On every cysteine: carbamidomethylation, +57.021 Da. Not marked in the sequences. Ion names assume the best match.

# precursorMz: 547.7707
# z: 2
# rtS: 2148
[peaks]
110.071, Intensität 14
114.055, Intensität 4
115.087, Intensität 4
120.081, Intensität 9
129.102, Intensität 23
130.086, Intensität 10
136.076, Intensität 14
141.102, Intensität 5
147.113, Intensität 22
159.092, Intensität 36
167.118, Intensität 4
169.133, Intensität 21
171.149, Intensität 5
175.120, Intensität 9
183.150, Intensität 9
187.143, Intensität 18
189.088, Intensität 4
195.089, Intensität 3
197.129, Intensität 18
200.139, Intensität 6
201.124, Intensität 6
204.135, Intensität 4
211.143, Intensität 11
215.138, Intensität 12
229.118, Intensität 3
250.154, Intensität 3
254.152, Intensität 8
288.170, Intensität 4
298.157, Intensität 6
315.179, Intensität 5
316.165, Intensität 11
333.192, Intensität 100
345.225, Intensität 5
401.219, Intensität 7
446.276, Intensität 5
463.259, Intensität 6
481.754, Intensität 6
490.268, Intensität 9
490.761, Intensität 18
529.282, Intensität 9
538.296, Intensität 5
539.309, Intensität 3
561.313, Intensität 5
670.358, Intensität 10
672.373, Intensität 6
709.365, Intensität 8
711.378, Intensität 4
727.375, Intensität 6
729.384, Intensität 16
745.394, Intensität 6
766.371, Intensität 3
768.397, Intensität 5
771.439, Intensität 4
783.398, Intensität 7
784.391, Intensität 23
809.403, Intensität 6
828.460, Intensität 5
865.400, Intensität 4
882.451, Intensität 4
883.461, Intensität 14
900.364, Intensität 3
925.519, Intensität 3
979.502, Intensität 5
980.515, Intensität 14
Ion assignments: y1 +R (175.120), y4 +PAF (490.268), y5 +A (561.313), y7 +TM(ox) (809.403), y9 +GI (979.502), y7-CH4SO (745.394), immonium F (120.081)
Proposed sequence: DGITM(ox)APAFR, probability 90%
Chemical formula: C47H75N13O15S
Calculated mass: 1093.5226 Da
Precursor mass error: +3.8 ppm
Matched intensity: 8%
Bonds covered: 5 of 9
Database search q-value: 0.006
Source protein: Fibronectin type III and SPRY domain-containing protein 1 (Fsd1, Q7TPM6)
Location: 122-131
Order not shown by the fragments: G2-I3, T4-M5, P7-F9

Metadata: The study's record names Homo sapiens and Mus musculus. Recorded for this sample: strain: C57BL/6; material: cerebellum; genotype: Sacs knockout; extract: whole tissue lysate (8 M urea); method: Orbitrap Exploris 480. Enzyme: trypsin. Frag. method: HCD.